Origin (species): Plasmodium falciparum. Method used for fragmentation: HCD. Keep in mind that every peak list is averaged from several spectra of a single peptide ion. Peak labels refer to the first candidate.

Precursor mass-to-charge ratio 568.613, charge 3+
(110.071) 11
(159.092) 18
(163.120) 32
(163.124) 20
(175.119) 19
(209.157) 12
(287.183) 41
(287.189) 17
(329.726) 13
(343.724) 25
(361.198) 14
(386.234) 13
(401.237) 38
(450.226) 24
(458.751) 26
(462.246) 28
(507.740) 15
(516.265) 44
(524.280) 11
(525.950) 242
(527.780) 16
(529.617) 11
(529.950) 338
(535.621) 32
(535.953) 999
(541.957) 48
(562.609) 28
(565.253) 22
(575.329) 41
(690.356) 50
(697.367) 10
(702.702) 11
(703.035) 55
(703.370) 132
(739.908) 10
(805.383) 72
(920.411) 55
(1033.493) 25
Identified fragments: {"y1 +R": 175.119, "y2 +W": 361.198, "y3 +T": 462.246, "y4 +L": 575.329, "y5 +D": 690.356, "y6 +D": 805.383, "y7 +D": 920.411, "y8 +I": 1033.493, "b1^2 +[+144.1021]-K[+144.1021]": 209.157, "b5^2": 450.226, "b6^2 +D": 507.740, "b7^2 +D": 565.253, "b3-H3PO4^2": 287.183, "b4-H3PO4^2": 343.724, "b5-H3PO4^2": 401.237, "b6-H3PO4^2": 458.751, "b7-H3PO4^2": 516.265, "prec-H3PO4^3": 535.953, "prec-H2O^3": 562.609, "immonium W": 159.092}
Ranked matches:
* [+144.1021]-K[+144.1021]SS[+79.9663]IDDDLTWR (confidence 60%)
* [+144.1021]-K[+144.1021]S[+79.9663]SIDDDLTWR (confidence 40%)
These differ only in where the modification sits.